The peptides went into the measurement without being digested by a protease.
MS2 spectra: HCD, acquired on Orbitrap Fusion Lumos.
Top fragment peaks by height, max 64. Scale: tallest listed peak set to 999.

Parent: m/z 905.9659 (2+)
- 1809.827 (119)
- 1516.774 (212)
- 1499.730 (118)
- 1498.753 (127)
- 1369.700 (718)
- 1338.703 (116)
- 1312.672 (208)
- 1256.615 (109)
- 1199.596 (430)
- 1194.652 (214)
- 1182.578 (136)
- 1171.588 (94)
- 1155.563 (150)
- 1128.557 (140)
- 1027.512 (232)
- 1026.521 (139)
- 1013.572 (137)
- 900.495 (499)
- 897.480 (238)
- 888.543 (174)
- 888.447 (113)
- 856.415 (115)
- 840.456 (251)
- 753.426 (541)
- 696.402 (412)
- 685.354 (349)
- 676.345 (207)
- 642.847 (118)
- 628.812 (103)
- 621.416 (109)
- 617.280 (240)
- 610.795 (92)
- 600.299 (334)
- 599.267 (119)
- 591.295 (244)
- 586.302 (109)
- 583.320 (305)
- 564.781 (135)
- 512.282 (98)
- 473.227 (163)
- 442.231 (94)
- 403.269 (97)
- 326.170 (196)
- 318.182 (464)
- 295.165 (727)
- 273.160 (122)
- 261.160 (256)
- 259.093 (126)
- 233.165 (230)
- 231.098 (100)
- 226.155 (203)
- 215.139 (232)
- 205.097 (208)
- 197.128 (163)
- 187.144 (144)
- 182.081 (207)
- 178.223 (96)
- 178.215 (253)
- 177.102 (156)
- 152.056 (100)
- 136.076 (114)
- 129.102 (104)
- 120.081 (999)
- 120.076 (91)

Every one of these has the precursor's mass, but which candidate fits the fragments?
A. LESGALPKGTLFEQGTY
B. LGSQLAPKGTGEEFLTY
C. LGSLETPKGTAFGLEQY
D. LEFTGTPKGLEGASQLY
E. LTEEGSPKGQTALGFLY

Candidate E. How many b and y ions does each candidate match? 1 for A, 1 for B, 1 for C, 3 for D and 17 for E.

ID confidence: 0.99
Peak assignments:
120.081	immonium F
295.165	y2
1369.700	b14
318.182	internal LGF
1199.596	b12
685.354	b14++
600.299	b12++
583.320	internal PKGQTA
261.160	internal FL
591.295	b12-H2O++
617.280	b6
1027.512	b10
215.139	b2
233.165	internal FL-CO
1194.652	y11
1516.774	b15
1312.672	b13
205.097	internal GF
182.081	y1
676.345	b14-H2O++
226.155	internal PK
326.170	b3-H2O
197.128	b2-H2O
473.227	b4
177.102	internal GF-CO
187.144	a2
1128.557	b11
1182.578	b12-NH3
564.781	b11++
1498.753	b15-H2O
259.093	internal EE
599.267	b6-H2O
1499.730	b15-NH3
1338.703	y13
136.076	immonium Y
231.098	internal TE
512.282	internal PKGQT
1171.588	a12
442.231	y3